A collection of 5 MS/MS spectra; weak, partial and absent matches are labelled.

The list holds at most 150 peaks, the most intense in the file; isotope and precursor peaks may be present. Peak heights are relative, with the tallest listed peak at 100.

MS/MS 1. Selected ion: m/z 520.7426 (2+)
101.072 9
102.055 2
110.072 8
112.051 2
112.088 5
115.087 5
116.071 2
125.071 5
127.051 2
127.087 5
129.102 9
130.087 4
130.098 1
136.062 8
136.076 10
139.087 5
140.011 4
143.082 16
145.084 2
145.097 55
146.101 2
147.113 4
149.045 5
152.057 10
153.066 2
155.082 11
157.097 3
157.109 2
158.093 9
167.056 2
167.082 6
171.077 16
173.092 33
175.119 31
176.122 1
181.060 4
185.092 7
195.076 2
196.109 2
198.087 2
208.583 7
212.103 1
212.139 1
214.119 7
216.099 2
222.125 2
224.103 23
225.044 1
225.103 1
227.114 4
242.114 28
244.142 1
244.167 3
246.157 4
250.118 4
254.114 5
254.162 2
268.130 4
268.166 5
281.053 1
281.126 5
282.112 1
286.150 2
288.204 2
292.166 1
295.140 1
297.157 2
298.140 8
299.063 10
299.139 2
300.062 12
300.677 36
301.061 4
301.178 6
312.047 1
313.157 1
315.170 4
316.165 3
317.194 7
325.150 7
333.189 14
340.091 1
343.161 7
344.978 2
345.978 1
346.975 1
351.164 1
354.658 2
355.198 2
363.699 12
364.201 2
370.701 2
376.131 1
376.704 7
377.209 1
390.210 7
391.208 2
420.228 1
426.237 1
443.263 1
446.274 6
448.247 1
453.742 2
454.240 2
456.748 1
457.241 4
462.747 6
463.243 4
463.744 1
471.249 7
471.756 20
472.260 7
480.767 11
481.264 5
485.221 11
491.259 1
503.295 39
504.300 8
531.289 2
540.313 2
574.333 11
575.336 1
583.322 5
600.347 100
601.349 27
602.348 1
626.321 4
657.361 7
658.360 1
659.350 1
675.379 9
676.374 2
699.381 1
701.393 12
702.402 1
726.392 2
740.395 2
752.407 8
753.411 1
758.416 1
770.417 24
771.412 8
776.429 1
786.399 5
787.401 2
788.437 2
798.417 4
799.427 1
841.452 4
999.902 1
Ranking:
1) TAS(+79.97)TPGLSAR, high
Modified residues: phosphorylation on S3
Calculated mass: 1039.4699 Da
Precursor error: +0.7 ppm
Matched peaks:
- y1, 175.119
- y2, 246.157
- y3, 333.189
- y4, 446.274
- y5, 503.295
- y6, 600.347
- y6 2+, 300.677
- y7, 701.393
- b2, 173.092
- b3, 340.091
- y1-H2O, 157.109
- y1-NH3, 158.093
- y3-NH3, 316.165
- y6-NH3, 583.322
- y6-NH3 2+, 292.166
- y8-H3PO4, 770.417
- y9-H3PO4, 841.452
- b2-H2O, 155.082
- b3-H3PO4, 242.114
- b4-H3PO4, 343.161
- a2, 145.097
- p-H3PO4 2+, 471.756
- internal PGL, 268.166
- internal PGLS, 355.198
- internal PGLSA, 426.237
- imm. R-NH3, 112.088
- a2 iso1, 146.101
- y1 iso1, 176.122
- y6 2+ iso1, 301.178
- p-H3PO4 2+ iso1, 472.260
- y5 iso1, 504.300
- y6 iso1, 601.349
- y6 iso2, 602.348
- y7 iso1, 702.402

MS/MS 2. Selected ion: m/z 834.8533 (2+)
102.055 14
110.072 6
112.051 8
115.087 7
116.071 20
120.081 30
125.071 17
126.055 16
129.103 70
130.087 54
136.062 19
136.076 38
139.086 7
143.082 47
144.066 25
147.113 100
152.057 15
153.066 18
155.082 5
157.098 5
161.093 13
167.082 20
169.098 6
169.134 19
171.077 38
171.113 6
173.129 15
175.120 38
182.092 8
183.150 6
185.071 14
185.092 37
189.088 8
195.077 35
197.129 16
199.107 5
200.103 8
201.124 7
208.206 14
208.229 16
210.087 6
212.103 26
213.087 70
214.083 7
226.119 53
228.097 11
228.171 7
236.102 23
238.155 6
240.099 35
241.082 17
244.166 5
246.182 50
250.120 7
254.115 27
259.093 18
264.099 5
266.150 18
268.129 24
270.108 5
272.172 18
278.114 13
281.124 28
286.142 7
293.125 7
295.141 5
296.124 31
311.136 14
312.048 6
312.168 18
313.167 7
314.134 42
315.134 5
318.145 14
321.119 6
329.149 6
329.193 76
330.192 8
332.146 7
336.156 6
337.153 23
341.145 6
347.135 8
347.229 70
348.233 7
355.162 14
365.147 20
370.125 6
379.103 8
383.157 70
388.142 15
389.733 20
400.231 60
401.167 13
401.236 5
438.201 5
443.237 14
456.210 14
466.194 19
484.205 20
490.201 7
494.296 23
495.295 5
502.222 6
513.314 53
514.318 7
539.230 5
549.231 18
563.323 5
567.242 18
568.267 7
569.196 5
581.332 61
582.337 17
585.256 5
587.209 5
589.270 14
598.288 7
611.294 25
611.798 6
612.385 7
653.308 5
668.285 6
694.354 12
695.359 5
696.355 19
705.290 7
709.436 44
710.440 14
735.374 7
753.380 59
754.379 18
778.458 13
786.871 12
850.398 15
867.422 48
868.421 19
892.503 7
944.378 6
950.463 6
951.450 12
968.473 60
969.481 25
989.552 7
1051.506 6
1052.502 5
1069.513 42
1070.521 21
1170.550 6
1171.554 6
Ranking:
1) (+42.01)-TSTS(+79.97)TTTNGDSFTVK, low
2) (+42.01)-TS(+79.97)TSTTTNGDSFTVK, very low
3) (+42.01)-TST(+79.97)STTTNGDSFTVK, very low
The fragments leave the site open.
Matched peaks (first sequence):
- y1, 147.113
- y2, 246.182
- y3, 347.229
- y4, 494.296
- y5, 581.332
- y6, 696.355
- y7, 753.380
- y8, 867.422
- y9, 968.473
- y10, 1069.513
- b1, 144.066
- b3, 332.146
- y1-H2O, 129.103
- y1-NH3, 130.087
- y2-H2O, 228.171
- y5-H2O, 563.323
- y7-H2O, 735.374
- y8-NH3, 850.398
- y9-H2O, 950.463
- y9-NH3, 951.450
- y10-H2O, 1051.506
- b2-H2O, 213.087
- b3-H2O, 314.134
- b4-H3PO4, 401.167
- a1, 116.071
- internal SFT-H2O, 318.145
- internal SFT, 336.156
- imm. F, 120.081
- b3-H2O iso1, 315.134
- y3 iso1, 348.233
- y4 iso1, 495.295
- y5 iso1, 582.337
- y7 iso1, 754.379
- y8 iso1, 868.421
- y9 iso1, 969.481
- y10-H2O iso1, 1052.502
- y10 iso1, 1070.521

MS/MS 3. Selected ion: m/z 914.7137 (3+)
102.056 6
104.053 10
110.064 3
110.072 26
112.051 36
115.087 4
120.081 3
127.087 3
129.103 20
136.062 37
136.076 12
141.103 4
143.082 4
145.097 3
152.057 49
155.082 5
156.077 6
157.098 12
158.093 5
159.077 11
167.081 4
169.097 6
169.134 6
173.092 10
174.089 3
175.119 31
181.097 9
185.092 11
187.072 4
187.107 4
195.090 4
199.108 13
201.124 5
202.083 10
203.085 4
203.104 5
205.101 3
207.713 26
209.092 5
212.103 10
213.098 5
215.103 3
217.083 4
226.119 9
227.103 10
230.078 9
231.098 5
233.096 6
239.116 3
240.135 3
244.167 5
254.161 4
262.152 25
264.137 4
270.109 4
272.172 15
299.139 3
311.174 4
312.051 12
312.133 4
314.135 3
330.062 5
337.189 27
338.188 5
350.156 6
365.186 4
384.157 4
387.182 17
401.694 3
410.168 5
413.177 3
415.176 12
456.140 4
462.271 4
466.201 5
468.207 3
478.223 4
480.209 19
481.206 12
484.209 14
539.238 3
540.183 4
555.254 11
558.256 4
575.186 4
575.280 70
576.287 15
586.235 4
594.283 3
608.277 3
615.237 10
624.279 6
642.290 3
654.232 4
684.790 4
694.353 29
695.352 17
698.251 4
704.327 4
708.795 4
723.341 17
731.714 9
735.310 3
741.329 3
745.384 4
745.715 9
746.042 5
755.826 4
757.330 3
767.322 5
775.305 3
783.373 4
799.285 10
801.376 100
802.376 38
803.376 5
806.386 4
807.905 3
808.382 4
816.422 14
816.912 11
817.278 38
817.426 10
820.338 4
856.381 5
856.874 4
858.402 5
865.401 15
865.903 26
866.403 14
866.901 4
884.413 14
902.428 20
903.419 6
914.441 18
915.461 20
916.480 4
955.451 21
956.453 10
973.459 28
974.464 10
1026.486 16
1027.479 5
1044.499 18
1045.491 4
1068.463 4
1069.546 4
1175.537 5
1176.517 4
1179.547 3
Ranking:
1) SSHTAAS(+79.97)VTEDNDATMAATPEPSESR, medium
2) SSHTAASVT(+79.97)EDNDATMAATPEPSESR, very low
The fragments leave the site open.
Matched peaks (first sequence):
- y1, 175.119
- y2, 262.152
- y4, 478.223
- y5, 575.280
- y6, 704.327
- y7, 801.376
- y8, 902.428
- y9, 973.459
- y10, 1044.499
- y11, 1175.537
- b3, 312.133
- b4, 413.177
- b5, 484.209
- b6, 555.254
- b13 2+, 698.251
- y1-NH3, 158.093
- y5-NH3, 558.256
- y7-H2O, 783.373
- y8-H2O, 884.413
- y9-H2O, 955.451
- y10-H2O, 1026.486
- b5-H2O, 466.201
- b7-H3PO4, 624.279
- b8-H3PO4, 723.341
- b11-H3PO4, 1068.463
- b14-H3PO4 2+, 684.790
- b15-H3PO4 2+, 735.310
- b15-H2O 2+, 775.305
- internal EPS, 314.135
- imm. E, 102.056
- imm. M, 104.053
- imm. H, 110.072
- y5 iso1, 576.287
- y7 iso1, 802.376
- y7 iso2, 803.376
- y9-H2O iso1, 956.453
- y9 iso1, 974.464

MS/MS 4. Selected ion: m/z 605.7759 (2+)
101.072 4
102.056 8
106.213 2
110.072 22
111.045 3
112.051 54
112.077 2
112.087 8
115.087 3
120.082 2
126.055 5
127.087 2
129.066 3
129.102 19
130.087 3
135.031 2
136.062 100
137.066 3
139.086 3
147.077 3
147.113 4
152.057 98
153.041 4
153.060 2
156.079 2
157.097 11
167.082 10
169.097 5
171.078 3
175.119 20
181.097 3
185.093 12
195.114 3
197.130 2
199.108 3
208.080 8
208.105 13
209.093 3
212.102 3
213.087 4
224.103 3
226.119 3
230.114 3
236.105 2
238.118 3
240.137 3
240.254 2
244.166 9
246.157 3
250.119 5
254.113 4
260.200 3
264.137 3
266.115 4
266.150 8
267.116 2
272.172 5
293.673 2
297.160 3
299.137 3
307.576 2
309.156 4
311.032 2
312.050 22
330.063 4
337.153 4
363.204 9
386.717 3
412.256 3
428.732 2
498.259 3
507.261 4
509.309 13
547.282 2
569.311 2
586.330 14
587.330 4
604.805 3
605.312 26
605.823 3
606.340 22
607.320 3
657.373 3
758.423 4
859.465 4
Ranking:
1) S(+79.97)PSTTAPSINR, medium
2) SPS(+79.97)TTAPSINR, very low
The fragments leave the site open.
Matched peaks (first sequence):
- y1, 175.119
- y5, 586.330
- y5 2+, 293.673
- y6, 657.373
- y7, 758.423
- y8, 859.465
- y5-NH3, 569.311
- b2-H3PO4, 167.082
- b3-H3PO4, 254.113
- imm. R-NH3, 112.087
- y5 iso1, 587.330

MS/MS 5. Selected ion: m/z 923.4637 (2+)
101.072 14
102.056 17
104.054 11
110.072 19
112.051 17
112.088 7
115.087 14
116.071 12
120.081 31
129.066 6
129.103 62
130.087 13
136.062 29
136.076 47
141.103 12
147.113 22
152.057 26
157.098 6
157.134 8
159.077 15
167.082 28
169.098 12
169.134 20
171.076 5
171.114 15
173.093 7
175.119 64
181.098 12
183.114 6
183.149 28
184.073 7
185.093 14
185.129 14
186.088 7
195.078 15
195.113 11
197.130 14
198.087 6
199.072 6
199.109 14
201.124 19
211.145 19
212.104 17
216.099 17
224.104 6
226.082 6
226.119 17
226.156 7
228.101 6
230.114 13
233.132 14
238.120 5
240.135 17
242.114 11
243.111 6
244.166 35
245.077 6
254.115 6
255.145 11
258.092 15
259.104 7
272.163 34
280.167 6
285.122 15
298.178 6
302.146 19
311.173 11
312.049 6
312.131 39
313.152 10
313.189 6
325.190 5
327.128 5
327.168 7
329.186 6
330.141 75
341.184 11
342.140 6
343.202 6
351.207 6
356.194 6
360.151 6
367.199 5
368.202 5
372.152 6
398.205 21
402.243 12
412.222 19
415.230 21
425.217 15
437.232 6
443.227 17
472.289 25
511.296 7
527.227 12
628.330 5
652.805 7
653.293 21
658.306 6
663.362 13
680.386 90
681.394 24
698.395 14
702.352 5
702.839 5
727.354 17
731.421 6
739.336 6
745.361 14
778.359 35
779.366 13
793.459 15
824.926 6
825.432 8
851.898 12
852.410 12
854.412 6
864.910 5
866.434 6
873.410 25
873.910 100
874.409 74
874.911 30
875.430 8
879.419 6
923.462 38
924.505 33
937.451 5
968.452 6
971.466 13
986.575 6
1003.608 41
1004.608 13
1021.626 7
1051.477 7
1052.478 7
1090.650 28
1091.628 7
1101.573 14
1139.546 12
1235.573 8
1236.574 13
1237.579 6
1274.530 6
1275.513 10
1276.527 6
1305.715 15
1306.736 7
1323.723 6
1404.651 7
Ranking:
1) SGGGAISQSPIIPNRS(+79.97)PK, high
Modified residues: phosphorylation on S16
Calculated mass: 1844.9146 Da
Precursor error: -0.9 ppm
Matched peaks:
- y1, 147.113
- y2, 244.166
- y6, 778.359
- y9, 1101.573
- y12 2+, 702.352
- b4, 259.104
- b5, 330.141
- b6, 443.227
- y1-H2O, 129.103
- y1-NH3, 130.087
- y2-H2O, 226.156
- y3-H3PO4, 313.189
- y6-H3PO4, 680.386
- y7-H3PO4, 793.459
- y9-H3PO4, 1003.608
- y10-H3PO4, 1090.650
- y12-H3PO4, 1305.715
- b3-H2O, 184.073
- b5-H2O, 312.131
- b6-H2O, 425.217
- a5, 302.146
- a6, 415.230
- p 2+, 923.462
- internal GGA, 186.088
- internal GGGA, 243.111
- internal AIS, 272.163
- internal SPI-H2O, 280.167
- internal SPI, 298.178
- internal QSP, 313.152
- internal IPN, 325.190
- internal PNR, 368.202
- imm. Q, 101.072
- imm. R-NH3, 112.088
- y6-H3PO4 iso1, 681.394
- y6 iso1, 779.366
- y9-H3PO4 iso1, 1004.608

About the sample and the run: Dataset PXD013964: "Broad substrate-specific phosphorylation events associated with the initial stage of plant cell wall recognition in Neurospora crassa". Source species: Neurospora crassa. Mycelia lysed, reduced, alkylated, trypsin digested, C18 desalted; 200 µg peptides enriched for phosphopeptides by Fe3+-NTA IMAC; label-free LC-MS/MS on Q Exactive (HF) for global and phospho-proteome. The proteins underwent trypsin digestion.